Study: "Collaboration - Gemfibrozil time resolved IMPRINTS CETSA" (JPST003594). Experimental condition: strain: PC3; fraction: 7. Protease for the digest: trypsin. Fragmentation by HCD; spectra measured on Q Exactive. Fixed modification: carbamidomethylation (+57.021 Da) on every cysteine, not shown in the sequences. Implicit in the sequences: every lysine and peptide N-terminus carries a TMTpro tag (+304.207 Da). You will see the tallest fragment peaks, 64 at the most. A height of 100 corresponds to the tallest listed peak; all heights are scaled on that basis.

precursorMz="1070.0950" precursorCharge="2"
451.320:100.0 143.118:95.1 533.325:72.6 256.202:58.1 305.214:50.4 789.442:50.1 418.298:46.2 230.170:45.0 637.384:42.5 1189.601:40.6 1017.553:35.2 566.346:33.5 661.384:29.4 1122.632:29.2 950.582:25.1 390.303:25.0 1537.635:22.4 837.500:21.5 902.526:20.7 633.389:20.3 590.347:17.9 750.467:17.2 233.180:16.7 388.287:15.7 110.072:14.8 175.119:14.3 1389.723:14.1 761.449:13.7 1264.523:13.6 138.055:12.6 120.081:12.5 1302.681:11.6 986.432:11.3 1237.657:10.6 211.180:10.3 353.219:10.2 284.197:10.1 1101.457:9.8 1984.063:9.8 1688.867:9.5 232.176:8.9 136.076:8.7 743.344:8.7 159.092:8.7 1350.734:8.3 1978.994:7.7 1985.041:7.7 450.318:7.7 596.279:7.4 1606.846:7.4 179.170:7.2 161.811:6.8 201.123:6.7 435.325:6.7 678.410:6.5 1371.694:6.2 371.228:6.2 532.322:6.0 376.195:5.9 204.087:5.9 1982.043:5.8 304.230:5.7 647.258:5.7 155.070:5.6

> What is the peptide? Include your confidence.
1. LDGAQLDGDLSLADK, 0.99

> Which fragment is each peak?
201.123 int. LS; 305.214 intact tag; 390.303 a1+; 418.298 b1+; 451.320 y1+; 533.325 b2+; 566.346 y2+; 590.347 b3+; 633.389 a4+; 637.384 y3+; 661.384 b4+; 750.467 y4+; 761.449 a5+; 789.442 b5+; 837.500 y5+; 902.526 b6+; 950.582 y6+; 1017.553 b7+; 1122.632 y8+; 1189.601 b9+; 1237.657 y9+; 1302.681 b10+; 1350.734 y10+; 1371.694 b11-H2O+; 1389.723 b11+; 1606.846 y13+; 1688.867 b14+

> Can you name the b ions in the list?
b1, b2, b3, b4, b5, b6, b7, b9, b10, b11 and b14.